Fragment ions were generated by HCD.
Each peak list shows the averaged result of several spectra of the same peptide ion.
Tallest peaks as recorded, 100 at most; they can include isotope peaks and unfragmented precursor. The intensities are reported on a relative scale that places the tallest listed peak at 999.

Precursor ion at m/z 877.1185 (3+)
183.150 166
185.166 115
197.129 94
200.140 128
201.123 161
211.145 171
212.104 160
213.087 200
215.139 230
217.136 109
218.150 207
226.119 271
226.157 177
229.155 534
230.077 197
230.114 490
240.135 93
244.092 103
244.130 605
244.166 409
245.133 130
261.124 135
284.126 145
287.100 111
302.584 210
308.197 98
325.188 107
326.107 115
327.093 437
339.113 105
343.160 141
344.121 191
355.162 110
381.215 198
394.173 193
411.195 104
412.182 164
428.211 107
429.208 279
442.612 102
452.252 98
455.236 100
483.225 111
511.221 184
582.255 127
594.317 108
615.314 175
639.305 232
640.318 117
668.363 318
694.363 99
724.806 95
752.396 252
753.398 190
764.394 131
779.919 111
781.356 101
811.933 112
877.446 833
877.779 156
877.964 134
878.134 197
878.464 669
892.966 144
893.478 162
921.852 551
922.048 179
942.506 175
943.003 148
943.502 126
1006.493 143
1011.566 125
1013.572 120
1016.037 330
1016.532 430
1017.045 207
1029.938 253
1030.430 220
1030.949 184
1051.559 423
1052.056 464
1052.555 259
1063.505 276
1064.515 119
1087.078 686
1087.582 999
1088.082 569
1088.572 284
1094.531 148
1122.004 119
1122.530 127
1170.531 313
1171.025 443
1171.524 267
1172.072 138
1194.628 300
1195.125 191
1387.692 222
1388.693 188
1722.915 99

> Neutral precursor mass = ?
In daltons, 2628.334, from (m/z − 1.00728) × 3.

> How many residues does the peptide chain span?
25 residues.

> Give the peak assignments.
218.150 = y_2 +AK | 381.215 = y_3 +Y | 452.252 = y_4 +A | 615.314 = y_5 +Y | 1006.493 = y_8 +YVE | 1063.505 = y_9 +G | 1387.692 = y_13 | 892.966 = y_16^2 +QRL | 942.506 = y_17^2 +V | 1016.037 = y_18^2 +F | 1051.559 = y_19^2 +A | 1087.078 = y_20^2 +A | 287.100 = b_3 +GND | 344.121 = b_4 +G | 200.140 = y_2-H2O | 201.123 = y_2-NH3 | 326.107 = b_4-H2O | 327.093 = b_4-NH3 | 511.221 = b_6-NH3 | 582.255 = b_7-NH3 | 226.119 = int. PGA | 325.188 = int. PGAV | 893.478 = y_16^2 M+1 | 943.003 = y_17^2 M+1 | 943.502 = y_17^2 M+2 | 1016.532 = y_18^2 M+1 | 1017.045 = y_18^2 M+2 | 1052.056 = y_19^2 M+1 | 1052.555 = y_19^2 M+2 | 1064.515 = y_9 M+1 | 1087.582 = y_20^2 M+1 | 1088.082 = y_20^2 M+2 | 1088.572 = y_20^2 M+3 | 1388.693 = y_13 M+1

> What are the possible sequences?
GNDGIAAFVQRLPGAVGYVEYAYAK 98%

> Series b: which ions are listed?
b3 and b4.

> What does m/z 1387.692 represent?
At m/z 1387.692: y_13, corresponding to the last 13 residues (PGAVGYVEYAYAK), charge 1+.

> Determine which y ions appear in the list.
y2, y3, y4, y5, y8, y9, y13, y16, y17, y18, y19 and y20.